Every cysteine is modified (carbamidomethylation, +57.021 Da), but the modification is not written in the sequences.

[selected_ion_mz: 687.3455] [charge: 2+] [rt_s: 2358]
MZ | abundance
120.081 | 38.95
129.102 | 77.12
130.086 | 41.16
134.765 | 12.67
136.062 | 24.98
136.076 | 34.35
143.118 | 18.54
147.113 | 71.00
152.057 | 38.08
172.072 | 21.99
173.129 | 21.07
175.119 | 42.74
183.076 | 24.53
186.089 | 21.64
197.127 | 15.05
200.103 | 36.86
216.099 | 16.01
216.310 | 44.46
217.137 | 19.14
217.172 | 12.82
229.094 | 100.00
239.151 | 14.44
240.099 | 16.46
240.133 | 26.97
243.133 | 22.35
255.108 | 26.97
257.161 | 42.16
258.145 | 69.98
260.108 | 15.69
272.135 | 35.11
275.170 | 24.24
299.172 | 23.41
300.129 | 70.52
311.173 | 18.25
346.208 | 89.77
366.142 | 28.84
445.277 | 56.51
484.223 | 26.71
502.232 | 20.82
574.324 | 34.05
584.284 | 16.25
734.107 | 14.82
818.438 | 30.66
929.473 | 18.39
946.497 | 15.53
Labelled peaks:
  147.113 y1
  275.170 y2
  346.208 y3
  445.277 y4
  574.324 y5
  818.438 y7
  946.497 y8
  229.094 b3
  300.129 b4
  129.102 y1-18
  130.086 y1-17
  257.161 y2-18
  258.145 y2-17
  929.473 y8-17
  272.135 a4
  172.072 internal GN
  186.089 internal NA
  200.103 internal AQ
  243.133 internal IE
  260.108 internal QM
  299.172 internal VAQ
  502.232 internal QMIE
Top candidate: GGNAQQMIEVAQK
Confidence: 99%
Modifications: none
Calculated mass: 1372.6769 Da
Backbone bonds with an ion: 9 of 12
Organism: Proteus mirabilis
Precursor neutral mass: 1372.676 Da

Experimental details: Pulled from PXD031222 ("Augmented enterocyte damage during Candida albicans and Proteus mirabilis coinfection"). Species in the dataset: Candida albicans and Proteus mirabilis HI4320. The sample: strain: HI4320; medium: KBM cell culture medium; treatment: none (unconditioned medium); time: 5 h. For digestion, trypsin was used. Recorded on Q Exactive HF.